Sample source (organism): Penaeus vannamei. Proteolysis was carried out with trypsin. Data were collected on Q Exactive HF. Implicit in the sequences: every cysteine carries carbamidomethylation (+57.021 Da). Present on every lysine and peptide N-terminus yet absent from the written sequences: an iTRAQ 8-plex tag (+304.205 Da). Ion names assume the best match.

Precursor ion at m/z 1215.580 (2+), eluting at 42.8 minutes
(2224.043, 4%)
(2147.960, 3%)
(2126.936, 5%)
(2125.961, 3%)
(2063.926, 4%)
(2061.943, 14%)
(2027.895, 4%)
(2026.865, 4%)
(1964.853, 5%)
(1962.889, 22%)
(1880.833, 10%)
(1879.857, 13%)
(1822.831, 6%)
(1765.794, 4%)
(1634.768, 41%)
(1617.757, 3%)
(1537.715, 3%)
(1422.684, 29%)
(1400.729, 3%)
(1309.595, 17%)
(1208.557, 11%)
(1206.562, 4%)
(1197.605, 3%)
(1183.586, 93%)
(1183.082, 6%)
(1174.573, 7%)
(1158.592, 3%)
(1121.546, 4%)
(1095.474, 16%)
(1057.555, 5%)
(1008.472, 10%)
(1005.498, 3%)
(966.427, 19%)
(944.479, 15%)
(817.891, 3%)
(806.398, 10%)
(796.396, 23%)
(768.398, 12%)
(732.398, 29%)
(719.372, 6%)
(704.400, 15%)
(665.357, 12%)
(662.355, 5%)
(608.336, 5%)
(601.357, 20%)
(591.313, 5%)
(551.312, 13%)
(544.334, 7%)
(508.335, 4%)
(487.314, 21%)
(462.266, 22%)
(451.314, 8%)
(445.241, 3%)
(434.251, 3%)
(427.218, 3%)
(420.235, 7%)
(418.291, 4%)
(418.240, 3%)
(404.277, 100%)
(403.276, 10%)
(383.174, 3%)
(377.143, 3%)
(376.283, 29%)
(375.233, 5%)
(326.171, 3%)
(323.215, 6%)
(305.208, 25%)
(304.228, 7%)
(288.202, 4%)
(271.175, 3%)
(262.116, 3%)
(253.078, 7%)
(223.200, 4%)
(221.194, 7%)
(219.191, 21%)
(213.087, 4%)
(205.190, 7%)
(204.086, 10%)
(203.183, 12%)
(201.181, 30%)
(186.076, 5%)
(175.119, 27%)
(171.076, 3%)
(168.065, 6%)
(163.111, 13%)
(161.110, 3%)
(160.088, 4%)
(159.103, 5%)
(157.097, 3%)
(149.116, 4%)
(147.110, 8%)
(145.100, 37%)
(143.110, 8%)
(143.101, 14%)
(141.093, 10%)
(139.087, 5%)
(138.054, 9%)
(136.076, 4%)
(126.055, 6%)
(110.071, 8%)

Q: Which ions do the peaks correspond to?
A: 175.119 (y1), 288.202 (y2), 375.233 (y3), 462.266 (y4), 591.313 (y5), 662.355 (y6), 719.372 (y7), 806.398 (y8), 966.427 (y9), 1095.474 (y10), 1208.557 (y11), 1309.595 (y12), 1422.684 (y13), 1537.715 (y14), 1634.768 (y15), 817.891 (y15^2+), 1765.794 (y16), 1822.831 (y17), 1879.857 (y18), 2026.865 (y19), 404.277 (b1), 551.312 (b2), 608.336 (b3), 665.357 (b4), 796.396 (b5), 1008.472 (b7), 1121.546 (b8), 271.175 (y2-NH3), 445.241 (y4-NH3), 1617.757 (y15-NH3), 1962.889 (y19-CH4SO), 487.314 (b2-CH4SO), 544.334 (b3-CH4SO), 601.357 (b4-CH4SO), 732.398 (b5-CH4SO), 944.479 (b7-CH4SO), 1057.555 (b8-CH4SO), 1400.729 (b11-CH4SO), 376.283 (a1), 768.398 (a5), 1183.586 (prec-CH4SO^2+), 1206.562 (prec-H2O^2+), 213.087 (int. PD), 326.171 (int. PDI), 427.218 (int. PDIT)

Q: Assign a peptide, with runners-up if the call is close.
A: VM[Oxidation]GGMPDITIECSGAESSIR (confident)

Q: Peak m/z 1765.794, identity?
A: The peak at m/z 1765.794 is assigned to y16, which represents the last 16 residues (MPDITIECSGAESSIR), charge 1+.

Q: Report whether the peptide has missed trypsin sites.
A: Missed cleavages: none.